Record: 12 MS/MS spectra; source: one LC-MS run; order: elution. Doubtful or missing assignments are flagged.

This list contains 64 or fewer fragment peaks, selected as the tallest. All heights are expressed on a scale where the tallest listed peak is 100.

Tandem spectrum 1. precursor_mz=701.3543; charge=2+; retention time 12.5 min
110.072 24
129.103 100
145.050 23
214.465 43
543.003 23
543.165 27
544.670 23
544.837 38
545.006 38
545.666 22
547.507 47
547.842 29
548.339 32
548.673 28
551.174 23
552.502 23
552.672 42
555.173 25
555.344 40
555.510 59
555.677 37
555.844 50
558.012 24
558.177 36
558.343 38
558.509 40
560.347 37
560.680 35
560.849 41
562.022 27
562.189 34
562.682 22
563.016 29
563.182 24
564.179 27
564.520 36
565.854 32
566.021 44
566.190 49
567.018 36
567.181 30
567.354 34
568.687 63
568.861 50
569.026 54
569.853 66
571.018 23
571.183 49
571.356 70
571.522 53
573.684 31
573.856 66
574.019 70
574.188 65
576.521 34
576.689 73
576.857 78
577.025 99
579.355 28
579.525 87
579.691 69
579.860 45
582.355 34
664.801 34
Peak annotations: nothing assigned
Suggested sequence: unidentified
Precursor neutral mass: 1400.694 Da

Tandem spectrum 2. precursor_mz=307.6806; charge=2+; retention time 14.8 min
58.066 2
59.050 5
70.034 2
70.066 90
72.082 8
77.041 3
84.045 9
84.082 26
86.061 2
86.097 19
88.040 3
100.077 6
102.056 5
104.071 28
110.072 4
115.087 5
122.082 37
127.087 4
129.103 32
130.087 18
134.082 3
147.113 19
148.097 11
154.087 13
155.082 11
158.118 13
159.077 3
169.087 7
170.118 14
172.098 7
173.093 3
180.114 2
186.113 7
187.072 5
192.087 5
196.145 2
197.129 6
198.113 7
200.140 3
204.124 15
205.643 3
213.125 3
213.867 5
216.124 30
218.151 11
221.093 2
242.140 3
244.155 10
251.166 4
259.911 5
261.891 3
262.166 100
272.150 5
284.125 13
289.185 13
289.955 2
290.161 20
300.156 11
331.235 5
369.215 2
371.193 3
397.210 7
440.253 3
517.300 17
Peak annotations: nothing assigned
Suggested sequence: no confident match
Precursor neutral mass: 613.347 Da

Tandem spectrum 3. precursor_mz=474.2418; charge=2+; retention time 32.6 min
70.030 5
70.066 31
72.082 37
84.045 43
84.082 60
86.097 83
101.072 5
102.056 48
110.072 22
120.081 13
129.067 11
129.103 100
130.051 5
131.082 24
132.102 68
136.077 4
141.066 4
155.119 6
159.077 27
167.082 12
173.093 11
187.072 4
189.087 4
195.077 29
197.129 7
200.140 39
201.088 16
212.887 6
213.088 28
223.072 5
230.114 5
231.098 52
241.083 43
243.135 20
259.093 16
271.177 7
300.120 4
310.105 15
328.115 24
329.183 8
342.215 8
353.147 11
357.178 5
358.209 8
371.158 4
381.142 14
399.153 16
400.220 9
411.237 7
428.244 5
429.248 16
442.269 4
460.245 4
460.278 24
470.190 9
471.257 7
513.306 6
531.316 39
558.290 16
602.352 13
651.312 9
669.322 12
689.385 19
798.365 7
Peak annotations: 132.102 -> y1 | 460.278 -> y4 | 531.316 -> y5 | 602.352 -> y6 | 689.385 -> y7 | 259.093 -> b2 | 243.135 -> y2-H2O | 442.269 -> y4-H2O | 513.306 -> y5-H2O | 241.083 -> b2-H2O | 328.115 -> b3-H2O | 399.153 -> b4-H2O | 470.190 -> b5-H2O | 669.322 -> b7-H2O | 798.365 -> b8-H2O | 102.056 -> a1 | 231.098 -> a2 | 131.082 -> int SA-CO | 141.066 -> int SA-H2O | 159.077 -> int SA | 173.093 -> int AE-CO | 200.140 -> int AK | 201.088 -> int AE | 230.114 -> int SAA | 271.177 -> int AAK | 329.183 -> int KAE | 342.215 -> int AAKA | 358.209 -> int SAAK | 400.220 -> int AKAE | 84.045 -> immonium E-H2O | 84.082 -> immonium K-NH3 | 86.097 -> immonium L/I
Suggested sequence: EESAAKAEL
Reliability: 98%
PTMs: none | Molecular formula: C39H66N10O17 | Intensity explained: 63% | Precursor neutral mass: 946.469 Da | Order not fixed by the main ion series: K6-E8

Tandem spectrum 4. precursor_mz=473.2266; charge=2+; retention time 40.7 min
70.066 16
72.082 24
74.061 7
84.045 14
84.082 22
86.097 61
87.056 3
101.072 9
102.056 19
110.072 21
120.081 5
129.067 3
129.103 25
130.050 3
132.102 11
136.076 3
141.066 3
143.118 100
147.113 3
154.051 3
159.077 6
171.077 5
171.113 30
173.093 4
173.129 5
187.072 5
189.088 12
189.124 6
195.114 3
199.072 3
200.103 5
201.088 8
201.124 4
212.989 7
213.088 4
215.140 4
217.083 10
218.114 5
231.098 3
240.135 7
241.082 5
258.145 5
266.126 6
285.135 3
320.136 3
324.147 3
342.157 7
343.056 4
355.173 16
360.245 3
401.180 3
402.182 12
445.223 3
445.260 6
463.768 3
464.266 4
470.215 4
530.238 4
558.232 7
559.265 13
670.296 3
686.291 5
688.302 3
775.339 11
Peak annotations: 218.114 -> y2 | 355.173 -> y3 | 559.265 -> y5 | 688.302 -> y6 | 775.339 -> y7 | 171.113 -> b2 | 258.145 -> b3 | 200.103 -> y2-H2O | 201.088 -> y2-NH3 | 670.296 -> y6-H2O | 240.135 -> b3-H2O | 143.118 -> a2 | 159.077 -> int EG-CO | 173.129 -> int LS-CO | 187.072 -> int EG | 189.088 -> int SE-CO | 199.072 -> int SE-H2O | 201.124 -> int LS | 217.083 -> int SE | 266.126 -> int HQ | 285.135 -> int FH | 342.157 -> int GFH | 470.215 -> int GFHQ | 84.045 -> immonium E-H2O | 86.097 -> immonium L/I | 101.072 -> immonium Q | 102.056 -> immonium E | 110.072 -> immonium H | 120.081 -> immonium F
Suggested sequence: GLSEGFHQA
Reliability: 95%
PTMs: none | Molecular formula: C41H60N12O14 | Intensity explained: 64% | Precursor neutral mass: 944.439 Da | Order not fixed by the main ion series: G1-L2, G5-F6, Q8-A9

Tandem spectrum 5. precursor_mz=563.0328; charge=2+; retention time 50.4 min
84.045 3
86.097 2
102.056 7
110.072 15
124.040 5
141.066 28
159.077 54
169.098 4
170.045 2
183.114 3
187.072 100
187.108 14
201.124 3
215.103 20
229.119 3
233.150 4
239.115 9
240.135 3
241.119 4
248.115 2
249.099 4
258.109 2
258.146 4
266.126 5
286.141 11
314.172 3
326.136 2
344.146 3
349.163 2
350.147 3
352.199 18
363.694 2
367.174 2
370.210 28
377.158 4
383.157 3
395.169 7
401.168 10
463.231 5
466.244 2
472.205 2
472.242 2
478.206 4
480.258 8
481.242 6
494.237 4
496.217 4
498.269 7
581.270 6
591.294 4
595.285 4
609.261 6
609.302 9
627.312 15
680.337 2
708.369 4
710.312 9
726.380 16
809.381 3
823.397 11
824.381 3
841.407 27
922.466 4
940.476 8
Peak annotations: nothing assigned
Suggested sequence: no confident match
Precursor neutral mass: 1124.051 Da
Seems to contain ions of: GEVDVEQHTL [z=2] - 187.072 -> b2 | 233.150 -> y2 | 286.141 -> b3 | 370.210 -> y3 | 401.168 -> b4 | 498.269 -> y4 | 627.312 -> y5 | 726.380 -> y6 | 841.407 -> y7 | 940.476 -> y8

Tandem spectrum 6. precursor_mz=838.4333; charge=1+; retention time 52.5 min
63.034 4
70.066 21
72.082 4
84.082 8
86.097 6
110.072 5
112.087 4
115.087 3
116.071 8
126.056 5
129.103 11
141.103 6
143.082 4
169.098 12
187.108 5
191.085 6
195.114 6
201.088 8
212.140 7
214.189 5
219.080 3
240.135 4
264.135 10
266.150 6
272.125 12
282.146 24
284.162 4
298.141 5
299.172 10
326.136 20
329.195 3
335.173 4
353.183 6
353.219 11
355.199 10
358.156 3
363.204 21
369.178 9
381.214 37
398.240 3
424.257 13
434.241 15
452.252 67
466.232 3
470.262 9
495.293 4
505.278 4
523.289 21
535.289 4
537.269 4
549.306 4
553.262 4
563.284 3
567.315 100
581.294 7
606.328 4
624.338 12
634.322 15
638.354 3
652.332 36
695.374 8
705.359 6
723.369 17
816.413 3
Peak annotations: 116.071 -> y1 | 187.108 -> y2 | 470.262 -> y5 | 567.315 -> y6 | 638.354 -> y7 | 201.088 -> b2 | 272.125 -> b3 | 369.178 -> b4 | 466.232 -> b5 | 553.262 -> b6 | 652.332 -> b7 | 723.369 -> b8 | 169.098 -> y2-H2O | 355.199 -> y4-H2O | 452.252 -> y5-H2O | 549.306 -> y6-H2O | 634.322 -> b7-H2O | 705.359 -> b8-H2O | 624.338 -> a7 | 695.374 -> a8 | 195.114 -> int PP | 264.135 -> int PPS-H2O | 266.150 -> int APP | 282.146 -> int PPS | 284.162 -> int PSV | 298.141 -> int EAP | 353.183 -> int APPS | 381.214 -> int PPSV | 70.066 -> immonium P | 72.082 -> immonium V
Suggested sequence: AEAPPSVAP
Reliability: 95%
PTMs: none | Molecular formula: C37H59N9O13 | Intensity explained: 66% | Precursor neutral mass: 837.426 Da | Order not fixed by the main ion series: A1-E2

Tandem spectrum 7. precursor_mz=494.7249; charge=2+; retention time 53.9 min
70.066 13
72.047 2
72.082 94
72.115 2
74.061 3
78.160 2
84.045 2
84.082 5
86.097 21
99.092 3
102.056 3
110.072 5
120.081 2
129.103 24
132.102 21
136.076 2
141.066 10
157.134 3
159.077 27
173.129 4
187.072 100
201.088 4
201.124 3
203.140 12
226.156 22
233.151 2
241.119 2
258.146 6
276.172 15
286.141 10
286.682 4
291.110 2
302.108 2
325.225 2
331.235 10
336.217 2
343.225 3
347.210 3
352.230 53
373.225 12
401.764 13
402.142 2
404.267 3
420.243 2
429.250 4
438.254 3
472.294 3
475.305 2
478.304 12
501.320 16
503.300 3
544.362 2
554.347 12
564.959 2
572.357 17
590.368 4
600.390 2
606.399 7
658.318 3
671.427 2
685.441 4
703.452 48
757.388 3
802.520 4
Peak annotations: nothing assigned
Suggested sequence: none found
Precursor neutral mass: 987.435 Da
Seems to contain ions of: GEVPKFKAL [z=2] - 132.102 -> y1 | 187.072 -> b2 | 203.140 -> y2 | 286.141 -> b3 | 331.235 -> y3 | 478.304 -> y4 | 606.399 -> y5 | 703.452 -> y6 | 802.520 -> y7

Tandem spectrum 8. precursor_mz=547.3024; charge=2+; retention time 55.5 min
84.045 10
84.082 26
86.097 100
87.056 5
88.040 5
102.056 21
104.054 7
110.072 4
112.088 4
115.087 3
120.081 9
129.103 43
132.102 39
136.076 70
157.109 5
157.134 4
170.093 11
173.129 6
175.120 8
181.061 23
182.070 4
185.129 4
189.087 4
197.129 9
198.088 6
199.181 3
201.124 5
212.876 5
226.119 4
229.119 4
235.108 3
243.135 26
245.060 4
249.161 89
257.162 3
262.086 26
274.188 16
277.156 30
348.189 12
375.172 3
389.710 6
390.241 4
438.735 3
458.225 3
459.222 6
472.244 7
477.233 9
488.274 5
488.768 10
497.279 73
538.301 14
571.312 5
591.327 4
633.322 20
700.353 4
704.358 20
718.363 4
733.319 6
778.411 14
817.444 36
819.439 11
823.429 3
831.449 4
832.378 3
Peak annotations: nothing assigned
Suggested sequence: not identified
Precursor neutral mass: 1092.590 Da

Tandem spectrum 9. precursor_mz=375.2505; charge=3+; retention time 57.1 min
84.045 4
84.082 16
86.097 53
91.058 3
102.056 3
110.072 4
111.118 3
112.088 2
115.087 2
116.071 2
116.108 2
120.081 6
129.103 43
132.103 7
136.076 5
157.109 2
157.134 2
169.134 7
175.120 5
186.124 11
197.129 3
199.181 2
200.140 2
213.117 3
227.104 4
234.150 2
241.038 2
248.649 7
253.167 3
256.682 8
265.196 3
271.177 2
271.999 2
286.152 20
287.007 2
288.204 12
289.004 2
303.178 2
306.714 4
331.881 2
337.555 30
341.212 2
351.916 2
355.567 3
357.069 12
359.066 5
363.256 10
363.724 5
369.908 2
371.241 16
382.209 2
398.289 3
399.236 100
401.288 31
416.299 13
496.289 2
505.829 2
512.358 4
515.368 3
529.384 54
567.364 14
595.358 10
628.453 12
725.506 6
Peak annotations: 132.103 -> y1 | 401.288 -> y3 | 725.506 -> y6 | 363.256 -> y6^2+ | 399.236 -> b3 | 253.167 -> b2-NH3 | 382.209 -> b3-NH3 | 371.241 -> a3 | 84.045 -> immonium E-H2O | 84.082 -> immonium K-NH3 | 86.097 -> immonium L/I | 102.056 -> immonium E | 112.088 -> immonium R-NH3
Suggested sequence: RLEKVPRLI
Reliability: 15%
Lower-ranked matches: LPKQQLRKL (15%); LRSPLGVLRL (10%); none of these (60%)
Precursor neutral mass: 1122.730 Da

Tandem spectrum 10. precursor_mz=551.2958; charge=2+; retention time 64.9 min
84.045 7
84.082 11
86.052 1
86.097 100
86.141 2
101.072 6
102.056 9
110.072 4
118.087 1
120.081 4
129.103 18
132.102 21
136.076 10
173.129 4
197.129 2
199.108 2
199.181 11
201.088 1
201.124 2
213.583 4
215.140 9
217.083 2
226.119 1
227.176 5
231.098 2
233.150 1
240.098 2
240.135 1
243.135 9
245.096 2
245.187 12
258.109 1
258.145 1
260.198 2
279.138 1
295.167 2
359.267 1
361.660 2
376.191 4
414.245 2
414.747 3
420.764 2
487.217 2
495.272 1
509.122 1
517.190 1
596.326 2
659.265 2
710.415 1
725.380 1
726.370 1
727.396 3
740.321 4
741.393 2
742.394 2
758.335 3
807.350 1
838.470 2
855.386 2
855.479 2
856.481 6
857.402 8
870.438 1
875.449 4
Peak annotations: 132.102 -> y1 | 245.187 -> y2 | 258.145 -> b2 | 487.217 -> b4 | 758.335 -> b7 | 857.402 -> b8 | 227.176 -> y2-H2O | 240.135 -> b2-H2O | 740.321 -> b7-H2O | 84.045 -> immonium E-H2O | 84.082 -> immonium K-NH3 | 86.097 -> immonium L/I | 102.056 -> immonium E
Suggested sequence: KENDPSSVLL
Reliability: 90%
PTMs: none | Molecular formula: C47H80N12O18 | Intensity explained: 54% | Precursor neutral mass: 1100.577 Da | Order not fixed by the main ion series: K1-E2, N3-D4, P5-S7

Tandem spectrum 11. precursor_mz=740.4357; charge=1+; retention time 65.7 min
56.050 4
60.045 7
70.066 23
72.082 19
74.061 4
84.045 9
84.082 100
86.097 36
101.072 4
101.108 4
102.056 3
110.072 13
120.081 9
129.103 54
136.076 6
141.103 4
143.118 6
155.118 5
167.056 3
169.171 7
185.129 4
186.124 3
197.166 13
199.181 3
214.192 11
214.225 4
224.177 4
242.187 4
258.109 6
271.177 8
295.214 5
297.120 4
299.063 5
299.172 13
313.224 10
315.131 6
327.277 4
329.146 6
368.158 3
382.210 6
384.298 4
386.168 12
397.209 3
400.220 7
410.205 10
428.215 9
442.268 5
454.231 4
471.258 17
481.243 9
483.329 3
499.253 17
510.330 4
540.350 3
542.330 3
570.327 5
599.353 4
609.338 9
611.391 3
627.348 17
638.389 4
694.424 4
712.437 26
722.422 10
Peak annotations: 442.268 -> y5 | 570.327 -> y7 | 299.172 -> b4 | 609.338 -> b8 | 185.129 -> y2-H2O | 143.118 -> a2 | 271.177 -> a4 | 722.422 -> precursor-H2O | 70.066 -> immonium P | 72.082 -> immonium V | 86.097 -> immonium L/I
Suggested sequence: AVAGAAPAL
Reliability: 75%
Lower-ranked matches: KIAPNTP (5%); none of these (20%)
Precursor neutral mass: 739.428 Da

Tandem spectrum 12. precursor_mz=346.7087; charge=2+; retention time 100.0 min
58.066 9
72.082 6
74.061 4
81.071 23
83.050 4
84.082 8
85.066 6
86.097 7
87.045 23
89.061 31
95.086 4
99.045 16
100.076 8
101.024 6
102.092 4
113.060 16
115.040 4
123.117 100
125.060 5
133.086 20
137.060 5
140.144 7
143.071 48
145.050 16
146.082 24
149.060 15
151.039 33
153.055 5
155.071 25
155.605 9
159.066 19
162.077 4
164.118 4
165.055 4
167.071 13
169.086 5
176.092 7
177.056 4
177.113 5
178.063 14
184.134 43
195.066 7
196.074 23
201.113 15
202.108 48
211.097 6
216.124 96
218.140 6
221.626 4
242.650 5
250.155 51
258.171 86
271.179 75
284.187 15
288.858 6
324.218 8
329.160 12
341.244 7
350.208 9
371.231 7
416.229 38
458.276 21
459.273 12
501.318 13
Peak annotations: nothing assigned
Suggested sequence: unknown
Precursor neutral mass: 691.403 Da

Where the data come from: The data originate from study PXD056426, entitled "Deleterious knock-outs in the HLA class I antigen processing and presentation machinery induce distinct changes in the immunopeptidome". Biological source: Homo sapiens. Experimental condition: strain: HAP1; material: cultured cells; extract: HLA class I immunopeptides (W6/32 immunoprecipitation). The experiment did not involve protease digestion of the sample. These are HCD spectra acquired on Q Exactive HF.